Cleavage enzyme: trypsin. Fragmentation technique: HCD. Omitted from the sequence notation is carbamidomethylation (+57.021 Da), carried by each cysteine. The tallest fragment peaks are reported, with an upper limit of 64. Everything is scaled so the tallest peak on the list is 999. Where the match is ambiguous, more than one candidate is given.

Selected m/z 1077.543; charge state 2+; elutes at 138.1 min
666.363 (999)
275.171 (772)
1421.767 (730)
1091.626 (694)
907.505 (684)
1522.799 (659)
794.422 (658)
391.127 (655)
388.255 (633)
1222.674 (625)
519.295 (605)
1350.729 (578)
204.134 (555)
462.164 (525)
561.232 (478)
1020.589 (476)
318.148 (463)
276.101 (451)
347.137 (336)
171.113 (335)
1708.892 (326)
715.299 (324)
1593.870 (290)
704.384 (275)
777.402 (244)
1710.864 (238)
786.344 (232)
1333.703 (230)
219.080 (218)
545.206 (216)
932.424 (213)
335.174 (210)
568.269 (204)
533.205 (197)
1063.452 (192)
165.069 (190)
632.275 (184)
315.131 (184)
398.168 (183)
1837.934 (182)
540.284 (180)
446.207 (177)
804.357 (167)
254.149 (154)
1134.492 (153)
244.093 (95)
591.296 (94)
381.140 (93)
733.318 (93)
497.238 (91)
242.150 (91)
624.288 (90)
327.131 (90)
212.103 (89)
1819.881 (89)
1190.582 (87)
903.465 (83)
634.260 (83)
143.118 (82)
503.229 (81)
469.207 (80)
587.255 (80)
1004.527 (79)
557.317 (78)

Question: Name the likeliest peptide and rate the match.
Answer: VAM(+15.99)QDATAQMALLQFMLAGK, firm, 99%

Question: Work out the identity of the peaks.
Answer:
mz,ion
143.118,a2
171.113,b2
204.134,y2
219.080,int AM(+15.99)
242.150,int LQ
244.093,int QD
254.149,b3-CH4SO
275.171,y3
276.101,int M(+15.99)Q
315.131,int QDA
318.148,b3
347.137,int AM(+15.99)Q
388.255,y4
391.127,int M(+15.99)QD
446.207,b4
462.164,int AM(+15.99)QD
497.238,b5-CH4SO
519.295,y5
561.232,b5
568.269,b6-CH4SO
632.275,b6
666.363,y6
733.318,b7
777.402,y7-NH3
786.344,b8-H2O
794.422,y7
804.357,b8
907.505,y8
1020.589,y9
1063.452,b10
1091.626,y10
1134.492,b11
1222.674,y11
1333.703,y12-NH3
1350.729,y12
1421.767,y13
1522.799,y14

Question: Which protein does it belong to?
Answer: Aconitate hydratase A (AZI87_01405, A0A162GEI8, Bdellovibrio bacteriovorus), residues 67 to 86; number of other genes with the same peptide: 3.

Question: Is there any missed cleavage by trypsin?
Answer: Count: 0.

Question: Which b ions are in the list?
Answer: b2, b3, b4, b5, b6, b7, b8, b10 and b11.

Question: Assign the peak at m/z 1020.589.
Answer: The ion observed at m/z 1020.589 is y9. It represents the last 9 residues (LLQFMLAGK), charge 1+.